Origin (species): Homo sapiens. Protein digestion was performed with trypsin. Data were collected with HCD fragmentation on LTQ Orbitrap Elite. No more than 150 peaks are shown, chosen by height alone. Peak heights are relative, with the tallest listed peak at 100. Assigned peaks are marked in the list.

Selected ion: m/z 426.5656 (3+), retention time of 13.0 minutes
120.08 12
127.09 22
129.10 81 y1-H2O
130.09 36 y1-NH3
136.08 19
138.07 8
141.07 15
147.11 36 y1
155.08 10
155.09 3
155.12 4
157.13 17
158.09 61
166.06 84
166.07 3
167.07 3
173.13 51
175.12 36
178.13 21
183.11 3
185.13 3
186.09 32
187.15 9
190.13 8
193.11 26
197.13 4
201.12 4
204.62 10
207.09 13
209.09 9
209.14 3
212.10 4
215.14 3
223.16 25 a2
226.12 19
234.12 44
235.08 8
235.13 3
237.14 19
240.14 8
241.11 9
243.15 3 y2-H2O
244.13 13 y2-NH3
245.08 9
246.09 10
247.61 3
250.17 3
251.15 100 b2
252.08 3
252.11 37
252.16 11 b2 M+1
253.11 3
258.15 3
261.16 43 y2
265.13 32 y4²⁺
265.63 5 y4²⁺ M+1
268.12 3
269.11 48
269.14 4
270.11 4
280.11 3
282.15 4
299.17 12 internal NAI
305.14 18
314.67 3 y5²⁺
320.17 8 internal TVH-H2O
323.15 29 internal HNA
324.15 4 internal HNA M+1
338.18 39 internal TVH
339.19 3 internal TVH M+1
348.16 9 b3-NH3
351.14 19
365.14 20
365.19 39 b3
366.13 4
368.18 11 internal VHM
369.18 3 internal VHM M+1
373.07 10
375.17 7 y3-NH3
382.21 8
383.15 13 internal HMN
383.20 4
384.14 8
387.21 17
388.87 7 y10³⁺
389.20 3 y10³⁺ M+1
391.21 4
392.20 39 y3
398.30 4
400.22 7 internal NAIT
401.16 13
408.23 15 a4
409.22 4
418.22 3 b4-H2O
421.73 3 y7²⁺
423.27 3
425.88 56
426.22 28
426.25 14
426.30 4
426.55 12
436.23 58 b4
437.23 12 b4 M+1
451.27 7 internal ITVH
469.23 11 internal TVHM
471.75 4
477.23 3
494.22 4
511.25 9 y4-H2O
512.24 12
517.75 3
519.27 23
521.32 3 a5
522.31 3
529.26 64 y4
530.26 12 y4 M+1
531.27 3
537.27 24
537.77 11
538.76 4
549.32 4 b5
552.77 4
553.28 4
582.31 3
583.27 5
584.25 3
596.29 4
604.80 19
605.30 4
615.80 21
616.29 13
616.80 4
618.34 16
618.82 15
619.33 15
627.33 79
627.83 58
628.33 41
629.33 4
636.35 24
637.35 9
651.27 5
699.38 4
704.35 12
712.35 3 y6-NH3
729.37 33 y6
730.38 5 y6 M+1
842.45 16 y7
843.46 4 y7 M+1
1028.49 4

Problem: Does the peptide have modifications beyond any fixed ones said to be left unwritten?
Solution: No reportable modification.

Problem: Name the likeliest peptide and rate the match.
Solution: {"IHNAITVHMNK": 0.99}